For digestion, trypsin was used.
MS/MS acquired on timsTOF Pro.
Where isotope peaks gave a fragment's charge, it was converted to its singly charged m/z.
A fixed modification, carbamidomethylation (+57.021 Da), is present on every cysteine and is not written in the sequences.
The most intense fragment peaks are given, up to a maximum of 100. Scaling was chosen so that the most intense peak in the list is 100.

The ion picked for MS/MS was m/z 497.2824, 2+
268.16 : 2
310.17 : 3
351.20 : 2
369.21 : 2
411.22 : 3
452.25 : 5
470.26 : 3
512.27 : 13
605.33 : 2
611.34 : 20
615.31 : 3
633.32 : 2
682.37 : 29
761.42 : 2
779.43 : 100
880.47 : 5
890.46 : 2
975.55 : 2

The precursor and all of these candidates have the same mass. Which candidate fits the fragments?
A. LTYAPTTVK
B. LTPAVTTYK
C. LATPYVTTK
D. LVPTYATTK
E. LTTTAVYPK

Option B, LTPAVTTYK.

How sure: almost certain, 99%
Fragment assignments: 310.17: y2+; 411.22: y3+; 512.27: y4+; 611.34: y5+; 682.37: y6+; 779.43: y7+; 880.47: y8+; 761.42: y7-H2O+; 268.16: int PAV; 369.21: int TPAV; 470.26: int PAVTT; 633.32: int PAVTTY